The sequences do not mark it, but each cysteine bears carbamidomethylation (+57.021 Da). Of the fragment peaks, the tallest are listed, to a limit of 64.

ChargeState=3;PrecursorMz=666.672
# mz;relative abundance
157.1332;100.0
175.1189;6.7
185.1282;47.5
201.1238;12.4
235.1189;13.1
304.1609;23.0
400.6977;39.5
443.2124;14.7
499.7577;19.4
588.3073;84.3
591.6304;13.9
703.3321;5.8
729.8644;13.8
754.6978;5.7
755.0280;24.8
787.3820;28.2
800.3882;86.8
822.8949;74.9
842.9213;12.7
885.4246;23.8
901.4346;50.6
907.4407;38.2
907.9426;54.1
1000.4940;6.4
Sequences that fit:
1) ALEAEHPHLVTPDSPTQR (0.99)
PTMs: none; Elemental formula: C86H136N26O29; Theoretical neutral mass: 1996.9967 Da; Backbone bonds with an ion: 9 of 17; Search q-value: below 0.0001; From protein: DNA ligase (ligA, Q88F25); Position in protein: 43-60; Observed mass: 1996.994 Da; Stretches of unproven order: A1-L2, A4-H8, S14-Q17
Peak identities: a2 at 157.1332, y1 at 175.1189, b2 at 185.1282, int(VT) at 201.1238, int(HP) at 235.1189, y7++ at 400.6977, b8++ at 443.2124, b9++ at 499.7577, y5 at 588.3073, y6 at 703.3321, y7 at 800.3882, y15++ at 842.9213, b8 at 885.4246, y8 at 901.4346, y16++ at 907.4407, y16++ M+1 at 907.9426, y9 at 1000.4940

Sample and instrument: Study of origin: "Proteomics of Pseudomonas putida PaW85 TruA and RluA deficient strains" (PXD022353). Origin (species): Pseudomonas putida KT2440. The peptides result from digestion with trypsin. Instrument for these spectra: LTQ Orbitrap XL.